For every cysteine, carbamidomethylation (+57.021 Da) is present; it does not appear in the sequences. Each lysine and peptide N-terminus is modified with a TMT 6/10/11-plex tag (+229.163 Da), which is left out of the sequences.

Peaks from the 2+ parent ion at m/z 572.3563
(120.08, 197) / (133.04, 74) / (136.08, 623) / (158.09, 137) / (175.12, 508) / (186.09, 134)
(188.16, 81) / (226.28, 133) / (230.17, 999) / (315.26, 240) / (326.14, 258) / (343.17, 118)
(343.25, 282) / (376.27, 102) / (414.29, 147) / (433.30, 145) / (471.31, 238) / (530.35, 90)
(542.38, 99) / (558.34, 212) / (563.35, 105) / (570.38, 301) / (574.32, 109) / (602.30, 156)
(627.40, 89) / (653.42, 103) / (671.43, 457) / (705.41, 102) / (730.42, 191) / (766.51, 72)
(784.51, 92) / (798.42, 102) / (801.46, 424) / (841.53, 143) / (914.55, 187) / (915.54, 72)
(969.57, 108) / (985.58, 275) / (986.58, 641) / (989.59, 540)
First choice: LAGVTLGQR (confidence 0.99)
Chemical formula: C47[13C]4H91N14[15N]O14; Theoretical neutral mass: 1142.6974 Da; Share of listed intensity explained: 54%; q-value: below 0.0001; Protein: DNA (cytosine-5)-methyltransferase 1 (DNMT1, P26358); Position in protein: 587-595; Neutral mass: 1142.698 Da
Peak assignments: 175.12 (y1+ +R) | 574.32 (y5+) | 730.42 (y7+ +GV) | 801.46 (y8+ +A) | 343.25 (b1+ +L) | 414.29 (b2+ +A) | 471.31 (b3+ +G) | 570.38 (b4+ +V) | 671.43 (b5+ +T) | 784.51 (b6+ +L) | 841.53 (b7+ +G) | 158.09 (y1-NH3+) | 343.17 (y3-NH3+) | 653.42 (b5-H2O+) | 766.51 (b6-H2O+) | 315.26 (a1+) | 542.38 (a4+) | 563.35 (p-H2O++) | 186.09 (int GQ) | 230.17 (cleaved tag)

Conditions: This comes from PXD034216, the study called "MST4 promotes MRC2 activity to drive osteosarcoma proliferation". The sample originates from Homo sapiens. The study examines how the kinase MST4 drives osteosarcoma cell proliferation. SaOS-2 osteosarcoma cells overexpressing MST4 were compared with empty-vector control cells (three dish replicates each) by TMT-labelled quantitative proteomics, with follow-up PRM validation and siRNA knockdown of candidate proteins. Recorded for this sample: strain: SaOS-2; material: osteosarcoma cells; tmt mix: MST4 overexpression and empty vector control, three replicates each. Digestion enzyme: trypsin. The peptide ions were fragmented by HCD; the mass spectrometer was Orbitrap Fusion.